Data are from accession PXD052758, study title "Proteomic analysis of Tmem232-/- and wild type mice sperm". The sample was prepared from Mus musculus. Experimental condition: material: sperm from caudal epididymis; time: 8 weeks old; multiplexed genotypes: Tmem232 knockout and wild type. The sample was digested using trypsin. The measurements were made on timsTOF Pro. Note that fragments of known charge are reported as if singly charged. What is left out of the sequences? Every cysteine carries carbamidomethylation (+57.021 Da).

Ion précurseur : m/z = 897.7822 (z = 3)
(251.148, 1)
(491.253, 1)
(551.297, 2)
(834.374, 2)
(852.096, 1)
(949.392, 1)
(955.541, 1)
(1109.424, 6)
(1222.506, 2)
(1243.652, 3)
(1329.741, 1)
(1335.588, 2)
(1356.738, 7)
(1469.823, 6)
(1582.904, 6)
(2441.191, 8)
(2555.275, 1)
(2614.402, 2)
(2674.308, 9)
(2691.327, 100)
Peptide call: HLNSVYLKCKILICDNNDQTSR [0.90]
Mods: only the fixed ones | Matched intensity: 92% | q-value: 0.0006 | Source protein: CUB and zona pellucida-like domain-containing protein 1 (Cuzd1, P70412) | Stretches of unproven order: N3-V5, Y6-K8, C9-K10, N16-D18, Q19-R22
Ions assigned:
2691.327 → precursor
2441.191 → y20
1356.738 → b11
1582.904 → b13
1109.424 → y9
1469.823 → b12
1243.652 → b10
1222.506 → y10
1335.588 → y11
834.374 → y7
551.297 → b5
251.148 → b2
491.253 → y4
955.541 → b8
949.392 → y8
852.096 → y21+++